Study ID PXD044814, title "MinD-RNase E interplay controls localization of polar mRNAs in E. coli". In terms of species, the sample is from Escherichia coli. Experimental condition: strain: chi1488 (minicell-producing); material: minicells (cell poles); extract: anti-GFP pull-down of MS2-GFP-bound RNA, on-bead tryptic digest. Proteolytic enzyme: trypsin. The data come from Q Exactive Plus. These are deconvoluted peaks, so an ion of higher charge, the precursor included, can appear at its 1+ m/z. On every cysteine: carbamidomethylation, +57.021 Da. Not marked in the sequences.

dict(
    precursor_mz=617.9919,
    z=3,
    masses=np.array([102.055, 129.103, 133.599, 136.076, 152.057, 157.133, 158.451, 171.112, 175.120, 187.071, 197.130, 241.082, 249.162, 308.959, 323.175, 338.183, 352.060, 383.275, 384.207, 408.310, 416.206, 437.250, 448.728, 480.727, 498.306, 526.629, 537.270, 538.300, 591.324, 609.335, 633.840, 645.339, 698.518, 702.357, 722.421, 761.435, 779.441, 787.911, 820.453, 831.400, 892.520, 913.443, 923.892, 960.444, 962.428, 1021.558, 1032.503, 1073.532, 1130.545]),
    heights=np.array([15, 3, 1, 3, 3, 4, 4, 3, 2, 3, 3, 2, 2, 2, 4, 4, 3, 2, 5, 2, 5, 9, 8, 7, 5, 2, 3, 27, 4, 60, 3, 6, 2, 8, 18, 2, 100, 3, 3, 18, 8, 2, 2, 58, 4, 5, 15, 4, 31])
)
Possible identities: {"RLIDM[Oxidation]GEEIGLATVYR": "99%"}
Modifications: oxidation on M5; Formula: C80H134N22O26S; Monoisotopic mass: 1850.9560 Da; Explained intensity: 84%; Bonds covered: 13 of 15; Protein match: Ferric uptake regulation protein (fur, P0A9B1); Residues: 42-57
Matched peaks:
* 779.441 = y7
* 609.335 = y5
* 960.444 = b8
* 1130.545 = b10
* 538.300 = y4
* 722.421 = y6
* 831.400 = b7
* 102.055 = imm(E)
* 437.250 = y3
* 702.357 = b6
* 892.520 = y8
* 480.727 = b8^2
* 645.339 = b5
* 498.306 = b4
* 416.206 = b7^2
* 1021.558 = y9
* 323.175 = b5^2
* 338.183 = y2
* 591.324 = y5-18
* 1073.532 = b9
* 537.270 = b9^2
* 136.076 = imm(Y)
* 171.112 = int. IG
* 187.071 = int. GE
* 761.435 = y7-18
* 175.120 = y1
* 383.275 = b3